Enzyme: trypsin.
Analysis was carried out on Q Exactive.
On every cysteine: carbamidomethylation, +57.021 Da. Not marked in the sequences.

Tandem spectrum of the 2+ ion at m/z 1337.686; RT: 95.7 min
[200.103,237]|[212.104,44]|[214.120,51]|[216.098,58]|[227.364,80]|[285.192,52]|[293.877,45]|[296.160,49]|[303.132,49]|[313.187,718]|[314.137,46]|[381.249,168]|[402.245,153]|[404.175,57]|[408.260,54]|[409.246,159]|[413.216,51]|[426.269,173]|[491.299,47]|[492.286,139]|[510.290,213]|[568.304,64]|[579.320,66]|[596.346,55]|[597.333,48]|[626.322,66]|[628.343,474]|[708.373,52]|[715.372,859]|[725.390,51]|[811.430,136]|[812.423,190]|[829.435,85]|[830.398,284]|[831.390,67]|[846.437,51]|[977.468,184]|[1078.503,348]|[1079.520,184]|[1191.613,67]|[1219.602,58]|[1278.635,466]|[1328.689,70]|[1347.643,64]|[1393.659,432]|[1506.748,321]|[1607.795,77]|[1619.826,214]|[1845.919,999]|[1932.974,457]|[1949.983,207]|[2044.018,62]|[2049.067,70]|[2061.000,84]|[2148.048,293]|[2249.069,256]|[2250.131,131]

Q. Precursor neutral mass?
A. 2673.357 Da, where the mass equals 2 times (m/z − 1.00728).

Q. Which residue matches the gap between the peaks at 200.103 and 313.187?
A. With a residue mass of 113.084, leucine or isoleucine (L/I) matches the gap of 113.084.

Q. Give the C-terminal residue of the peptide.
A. It is arginine (R).

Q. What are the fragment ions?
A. 402.25 is y3 +QVR, 628.34 is y5 +PE, 715.37 is y6 +S, 830.40 is y7 +D, 977.47 is y8 +F, 1078.50 is y9 +T, 1191.61 is y10 +L, 1278.64 is y11 +S, 1393.66 is y12 +D, 1506.75 is y13 +L, 1619.83 is y14 +L, 1845.92 is y16 +PE, 1932.97 is y17 +S, 2061.00 is y18 +Q, 2148.05 is y19 +S, 2249.07 is y20 +T, 200.10 is b2 +QA, 313.19 is b3 +L, 426.27 is b4 +L, 829.44 is b8, 296.16 is b3-NH3, 408.26 is b4-H2O, 409.25 is b4-NH3, 510.29 is b5-NH3, 596.35 is b6-H2O, 597.33 is b6-NH3, 725.39 is b7-NH3, 811.43 is b8-H2O, 812.42 is b8-NH3, 285.19 is a3, 1328.69 is precursor-H2O++, 216.10 is internal SQ, 303.13 is internal SQS, 314.14 is internal SPE, 404.18 is internal TSQS

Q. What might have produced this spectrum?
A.
* QALLTSQSPELLDSLTFDSPEQVR [very strong]

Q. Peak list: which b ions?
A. b2, b3, b4 and b8.

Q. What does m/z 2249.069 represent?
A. It is y20 at m/z 2249.069: the last 20 residues (TSQSPELLDSLTFDSPEQVR), charge 1+.

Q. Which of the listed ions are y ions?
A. y3, y5, y6, y7, y8, y9, y10, y11, y12, y13, y14, y16, y17, y18, y19 and y20.

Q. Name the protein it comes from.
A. Uncharacterized protein (MXAN_7233, Q1CW77), residues 415 to 438.